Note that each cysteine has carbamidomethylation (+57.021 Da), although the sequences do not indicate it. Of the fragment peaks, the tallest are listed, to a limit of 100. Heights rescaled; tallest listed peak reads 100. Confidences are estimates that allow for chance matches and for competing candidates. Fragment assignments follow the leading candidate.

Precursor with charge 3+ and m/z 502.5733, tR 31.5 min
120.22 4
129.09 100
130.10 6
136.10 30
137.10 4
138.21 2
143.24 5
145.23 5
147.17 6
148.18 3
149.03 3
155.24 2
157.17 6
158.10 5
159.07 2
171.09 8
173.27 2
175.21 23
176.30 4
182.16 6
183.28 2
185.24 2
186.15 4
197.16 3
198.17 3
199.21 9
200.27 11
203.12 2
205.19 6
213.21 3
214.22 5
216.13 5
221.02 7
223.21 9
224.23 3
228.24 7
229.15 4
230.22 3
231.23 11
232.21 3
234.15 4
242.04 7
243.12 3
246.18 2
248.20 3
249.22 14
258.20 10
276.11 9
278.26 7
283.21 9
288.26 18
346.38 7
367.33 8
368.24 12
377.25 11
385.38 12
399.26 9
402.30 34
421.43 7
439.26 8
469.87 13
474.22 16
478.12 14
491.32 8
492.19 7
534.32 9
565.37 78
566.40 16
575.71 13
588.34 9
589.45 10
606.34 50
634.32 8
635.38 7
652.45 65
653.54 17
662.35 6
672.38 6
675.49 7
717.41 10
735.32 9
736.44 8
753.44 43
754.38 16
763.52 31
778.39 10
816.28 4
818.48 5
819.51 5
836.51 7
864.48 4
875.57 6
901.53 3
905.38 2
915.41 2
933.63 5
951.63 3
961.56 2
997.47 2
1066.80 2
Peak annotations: F immonium at 120.22, Y immonium at 136.10, y1-H2O at 157.17, y1 at 175.21, a2 at 248.20, b2-H2O at 258.20, b2 at 276.11, y4(2+) at 283.21, y2 at 288.26, b6-H2O(2+) or y6-H2O(2+) at 368.24, y3 at 402.30, b4-NH3 at 474.22, b4 at 491.32, y4 at 565.37, y4 M+1 at 566.40, b5-H2O at 588.34, b5 at 606.34, y5-H2O at 634.32, y5 at 652.45, y5 M+1 at 653.54, b6-H2O at 735.32, y6 at 753.44, y6 M+1 at 754.38
Assignment: KFTNDM(ox)TSYNLR
P(correct): 0.99
Modified residues: oxidation on M6; Elemental formula: C64H100N18O22S; Error: +0.0 ppm; Share of listed intensity explained: 46%; Cleavages seen: 9 of 11; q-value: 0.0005; Source protein: TonB-dependent receptor, plug (NU08_2201, A0A444VYC0); Neutral mass: 1504.698 Da; Residues the ladder does not order: K1-F2, T3-N4

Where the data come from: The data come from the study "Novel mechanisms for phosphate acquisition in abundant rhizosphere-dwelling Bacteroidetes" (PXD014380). Sample: Flavobacterium sp. 316. Digestion enzyme: trypsin. Mass spectrometer: Orbitrap Fusion ETD. MS2 resolution: low (0.5 m/z tolerance).